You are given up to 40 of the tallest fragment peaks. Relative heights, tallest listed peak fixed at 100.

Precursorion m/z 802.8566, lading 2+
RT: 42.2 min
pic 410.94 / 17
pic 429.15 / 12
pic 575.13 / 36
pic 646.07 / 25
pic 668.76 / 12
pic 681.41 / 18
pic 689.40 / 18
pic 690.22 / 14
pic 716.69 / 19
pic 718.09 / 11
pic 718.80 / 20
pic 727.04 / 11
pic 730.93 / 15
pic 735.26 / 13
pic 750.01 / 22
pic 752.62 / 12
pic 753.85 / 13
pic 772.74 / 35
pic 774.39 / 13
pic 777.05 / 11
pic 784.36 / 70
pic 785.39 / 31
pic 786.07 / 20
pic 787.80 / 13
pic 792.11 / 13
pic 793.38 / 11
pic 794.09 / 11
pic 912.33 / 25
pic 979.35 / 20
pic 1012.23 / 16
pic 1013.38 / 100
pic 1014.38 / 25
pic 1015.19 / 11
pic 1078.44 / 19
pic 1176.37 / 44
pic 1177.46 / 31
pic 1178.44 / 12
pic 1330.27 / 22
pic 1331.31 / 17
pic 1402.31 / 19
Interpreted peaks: 575.13 [y6] | 646.07 [y7] | 912.33 [y9] | 1013.38 [y10] | 1176.37 [y11] | 681.41 [y13^2] | 716.69 [y14^2] | 774.39 [y15^2] | 429.15 [b5] | 1330.27 [b13] | 410.94 [b5-18] | 1012.23 [b10-18] | 1014.38 [y10+i] | 1177.46 [y11+i] | 1331.31 [b13+i]
Top candidate: GDAGQYTCYASNVAGK 99%
Calculated monoisotopic mass: 1603.6937 Da | Precursor mass error: +3.1 ppm | Intensity explained: 48% | Cleavages seen: 9 of 15

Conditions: Protease for the digest: trypsin. These are CID spectra. Fragment masses are of low resolution, good to about 0.5 m/z.